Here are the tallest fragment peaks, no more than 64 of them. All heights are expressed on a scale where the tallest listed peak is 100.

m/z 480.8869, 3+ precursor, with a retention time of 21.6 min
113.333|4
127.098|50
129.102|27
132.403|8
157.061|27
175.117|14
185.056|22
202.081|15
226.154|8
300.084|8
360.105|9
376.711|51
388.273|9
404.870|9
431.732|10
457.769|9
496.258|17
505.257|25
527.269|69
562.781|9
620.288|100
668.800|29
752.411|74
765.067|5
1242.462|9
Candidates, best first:
1. SNDDEQPKGSHAR | 0.99
Modified residues: none
Elemental formula: C56H89N21O24
Calculated monoisotopic mass: 1439.6389 Da
Mass error: -0.0 ppm
Intensity explained: 75%
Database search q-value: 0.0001
Protein: guanosine-3',5'-bis(diphosphate) 3'-diphosphatase (spoT, Q88C81)
Location: 343-355
Taxon: Pseudomonas putida
Observed mass: 1439.639 Da
Order taken from the database: S1-N2, E5-Q6, P7-K8, G9-A12
Ions assigned: 175.117 y1, 185.056 b2-17, 202.081 b2, 226.154 PK internal, 300.084 b3-17, 360.105 DDE internal, 376.711 y7^2+, 431.732 y8-18^2+, 496.258 y9-18^2+, 505.257 y9^2+, 527.269 y5, 562.781 y10^2+, 620.288 y11^2+, 668.800 y12-17^2+, 752.411 y7

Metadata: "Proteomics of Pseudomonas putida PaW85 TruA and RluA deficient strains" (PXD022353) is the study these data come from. Biological source: Pseudomonas putida KT2440. Experimental condition: strain: PaW85 (KT2440 isogenic); material: whole cells; genotype: wild type; medium: M9 glucose + casamino acids; time: mid-log phase. The protease here was trypsin. Spectrometer: LTQ Orbitrap XL.